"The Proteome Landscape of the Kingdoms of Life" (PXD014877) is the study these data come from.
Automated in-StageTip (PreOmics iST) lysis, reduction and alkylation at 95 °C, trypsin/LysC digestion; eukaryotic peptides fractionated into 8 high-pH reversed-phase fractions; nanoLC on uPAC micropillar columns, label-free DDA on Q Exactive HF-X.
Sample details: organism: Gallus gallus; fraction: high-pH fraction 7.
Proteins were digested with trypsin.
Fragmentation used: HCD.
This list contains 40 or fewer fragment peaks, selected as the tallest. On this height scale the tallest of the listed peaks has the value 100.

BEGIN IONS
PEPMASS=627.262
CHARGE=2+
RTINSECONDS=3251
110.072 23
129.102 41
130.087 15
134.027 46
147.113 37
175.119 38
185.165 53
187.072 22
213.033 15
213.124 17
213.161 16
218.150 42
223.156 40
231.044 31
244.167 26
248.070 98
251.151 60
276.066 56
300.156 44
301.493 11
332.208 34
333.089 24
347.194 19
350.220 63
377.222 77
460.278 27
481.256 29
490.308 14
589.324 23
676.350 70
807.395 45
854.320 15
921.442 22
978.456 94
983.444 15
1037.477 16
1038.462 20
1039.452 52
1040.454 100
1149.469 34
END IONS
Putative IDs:
#1 N[Deamidated]C[Carbamidomethyl]GNMSEIEAK | secure
Molecular formula: C48H80N14O21S2; Intensity explained: 40%; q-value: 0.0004; Source protein: Talin-1 (TLN1, P54939); Species: Gallus gallus; Residues the ladder does not order: N1-C2
Interpreted peaks: 129.102 is y1-H2O, 130.087 is y1-NH3, 147.113 is y1, 218.150 is y2, 248.070 is a2, 276.066 is b2, 333.089 is b3, 347.194 is y3, 460.278 is y4, 589.324 is y5, 676.350 is y6, 807.395 is y7, 921.442 is y8, 978.456 is y9